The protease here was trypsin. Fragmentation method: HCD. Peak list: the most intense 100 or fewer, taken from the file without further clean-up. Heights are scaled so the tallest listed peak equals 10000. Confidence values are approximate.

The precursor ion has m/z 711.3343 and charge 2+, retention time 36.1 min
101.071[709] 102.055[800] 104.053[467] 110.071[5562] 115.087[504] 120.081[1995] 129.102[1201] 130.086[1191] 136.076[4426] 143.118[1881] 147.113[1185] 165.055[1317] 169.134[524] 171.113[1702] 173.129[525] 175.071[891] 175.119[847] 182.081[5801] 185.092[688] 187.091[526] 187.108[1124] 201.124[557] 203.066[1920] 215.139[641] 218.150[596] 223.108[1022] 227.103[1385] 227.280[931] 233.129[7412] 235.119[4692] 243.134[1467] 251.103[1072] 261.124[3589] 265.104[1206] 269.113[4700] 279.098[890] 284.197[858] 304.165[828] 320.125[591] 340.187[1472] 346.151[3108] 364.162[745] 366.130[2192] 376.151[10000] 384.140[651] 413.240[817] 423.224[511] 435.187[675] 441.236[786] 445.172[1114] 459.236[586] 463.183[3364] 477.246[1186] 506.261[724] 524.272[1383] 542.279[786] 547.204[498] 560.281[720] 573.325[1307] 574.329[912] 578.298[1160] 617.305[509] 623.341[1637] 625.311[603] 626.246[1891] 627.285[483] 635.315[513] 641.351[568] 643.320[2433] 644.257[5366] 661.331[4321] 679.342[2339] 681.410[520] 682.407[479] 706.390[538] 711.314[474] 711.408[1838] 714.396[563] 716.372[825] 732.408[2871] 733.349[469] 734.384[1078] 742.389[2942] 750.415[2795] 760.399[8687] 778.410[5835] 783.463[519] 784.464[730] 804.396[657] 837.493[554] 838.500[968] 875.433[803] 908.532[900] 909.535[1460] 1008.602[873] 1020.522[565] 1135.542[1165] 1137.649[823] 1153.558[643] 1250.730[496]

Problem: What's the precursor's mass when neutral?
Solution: 1420.654 Da, where the mass equals 2 times (m/z − 1.00728).

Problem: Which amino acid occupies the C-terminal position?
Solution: Tyrosine, i.e. Y.

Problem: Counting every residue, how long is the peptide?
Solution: 12 residues.

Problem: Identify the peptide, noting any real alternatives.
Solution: HPEITTVPYDSY [99%]

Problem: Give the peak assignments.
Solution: int PYD at 376.151, b7-H2O at 760.399, int PY-CO at 233.129, b7 at 778.410, y1 at 182.081, imm H at 110.071, y5 at 644.257, y2 at 269.113, b2 at 235.119, imm Y at 136.076, b6-H2O at 661.331, int PY at 261.124, int PYDS at 463.183, b3-H2O at 346.151, a7 at 750.415, b6 at 679.342, y3-H2O at 366.130, int DS at 203.066, y5-H2O at 626.246, int PEI at 340.187, int EI at 243.134, int PE at 227.103, b4 at 477.246, b10-H2O at 1135.542, b5 at 578.298, y2-H2O at 251.103, int DS-CO at 175.071, int YD at 279.098, imm E at 102.055, int PEIT at 441.236, int PEITT at 542.279, b3 at 364.162, b5-H2O at 560.281, y3 at 384.140, b10 at 1153.558, int IT at 215.139, b4-H2O at 459.236, int PEITTV at 641.351, b9-H2O at 1020.522, int TV at 201.124, int TV-CO at 173.129, y4 at 547.204

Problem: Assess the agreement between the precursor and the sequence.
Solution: The mass error is +2.1 ppm, as the calculated m/z is 711.3328.

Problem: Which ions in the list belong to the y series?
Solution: y1, y2, y3, y4 and y5.

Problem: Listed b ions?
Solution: b2, b3, b4, b5, b6, b7 and b10.

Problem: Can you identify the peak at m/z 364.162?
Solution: The peak at m/z 364.162 is assigned to b3, which represents the first 3 residues (HPE), charge 1+.